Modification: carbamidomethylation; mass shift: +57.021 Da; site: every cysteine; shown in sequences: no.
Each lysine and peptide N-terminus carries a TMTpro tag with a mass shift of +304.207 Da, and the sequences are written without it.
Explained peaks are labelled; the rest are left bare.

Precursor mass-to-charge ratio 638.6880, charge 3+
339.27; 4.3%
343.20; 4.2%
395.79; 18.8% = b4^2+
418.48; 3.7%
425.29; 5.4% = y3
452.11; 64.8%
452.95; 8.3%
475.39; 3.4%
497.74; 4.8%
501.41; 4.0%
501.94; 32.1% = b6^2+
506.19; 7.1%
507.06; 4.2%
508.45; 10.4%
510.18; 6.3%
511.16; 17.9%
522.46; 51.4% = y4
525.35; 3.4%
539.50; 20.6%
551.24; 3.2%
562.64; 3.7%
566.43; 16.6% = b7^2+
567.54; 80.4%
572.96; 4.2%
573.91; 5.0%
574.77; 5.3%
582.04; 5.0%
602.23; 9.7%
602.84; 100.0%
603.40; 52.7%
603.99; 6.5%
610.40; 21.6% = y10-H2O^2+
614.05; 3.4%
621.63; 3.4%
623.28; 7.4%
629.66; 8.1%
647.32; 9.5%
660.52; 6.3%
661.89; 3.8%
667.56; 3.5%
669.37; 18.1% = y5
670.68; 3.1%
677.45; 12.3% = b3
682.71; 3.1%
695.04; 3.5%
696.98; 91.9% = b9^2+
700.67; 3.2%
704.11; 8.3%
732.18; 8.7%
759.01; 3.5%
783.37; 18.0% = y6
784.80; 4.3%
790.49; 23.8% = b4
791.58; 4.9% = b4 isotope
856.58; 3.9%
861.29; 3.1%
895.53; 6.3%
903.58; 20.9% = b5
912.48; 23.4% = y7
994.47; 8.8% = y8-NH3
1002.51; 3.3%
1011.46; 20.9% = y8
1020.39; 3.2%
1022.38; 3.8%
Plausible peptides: {"LMQLIVENFPSYR": 0.99}
Modified residues: only the fixed ones; Calculated mass: 1913.0405 Da; Precursor mass error: +0.8 ppm; Intensity explained: 41%; Cleavages seen: 8 of 12; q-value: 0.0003; Protein: Queuosine 5'-phosphate N-glycosylase/hydrolase (QNG1, G3X8U3); Location: 179-191; Organism: Mus musculus; Precursor neutral mass: 1913.042 Da

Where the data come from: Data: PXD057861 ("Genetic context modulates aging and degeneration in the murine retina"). The material is from Mus musculus. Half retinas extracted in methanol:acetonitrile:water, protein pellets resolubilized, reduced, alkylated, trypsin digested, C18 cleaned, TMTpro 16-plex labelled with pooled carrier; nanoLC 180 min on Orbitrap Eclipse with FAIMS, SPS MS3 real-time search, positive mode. The sample: material: retina; mixed conditions: nine mouse strains at 4, 12 and 18 months, both sexes, plus pooled carrier channel. Enzyme used for proteolysis: trypsin. The instrument in this experiment was Orbitrap Eclipse; ions were fragmented by CID. Fragments were measured at unit resolution, so match them within 0.5 m/z.